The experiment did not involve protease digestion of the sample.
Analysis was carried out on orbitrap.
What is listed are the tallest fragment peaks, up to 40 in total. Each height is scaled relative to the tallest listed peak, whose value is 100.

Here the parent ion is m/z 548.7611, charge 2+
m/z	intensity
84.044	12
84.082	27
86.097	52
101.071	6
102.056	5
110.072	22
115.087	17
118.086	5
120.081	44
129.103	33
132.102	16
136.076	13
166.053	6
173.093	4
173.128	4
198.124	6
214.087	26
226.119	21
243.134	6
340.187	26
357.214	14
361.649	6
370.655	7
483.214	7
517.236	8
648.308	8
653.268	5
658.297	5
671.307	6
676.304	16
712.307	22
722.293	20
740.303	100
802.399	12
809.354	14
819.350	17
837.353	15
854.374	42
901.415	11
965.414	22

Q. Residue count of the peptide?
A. Number of residues: 9.

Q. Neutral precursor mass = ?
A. The neutral mass is 1095.508 Da, from (m/z − 1.00728) × 2.

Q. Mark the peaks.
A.
- 132.10: y1+
- 357.21: y3+
- 802.40: y7+
- 653.27: b5+
- 740.30: b6+
- 370.66: b6++
- 837.35: b7+
- 965.41: b8+
- 483.21: b8++
- 243.13: y2-NH3+
- 340.19: y3-NH3+
- 676.30: b6-CH4SO+
- 722.29: b6-H2O+
- 361.65: b6-H2O++
- 819.35: b7-H2O+
- 901.42: b8-CH4SO+
- 712.31: a6+
- 198.12: PQ-CO internal
- 226.12: PQ internal
- 84.04: immonium Q-NH3
- 86.10: immonium L/I
- 101.07: immonium Q
- 120.08: immonium F

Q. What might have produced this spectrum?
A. FM[Oxidation]DRSSPQL - very high, 99%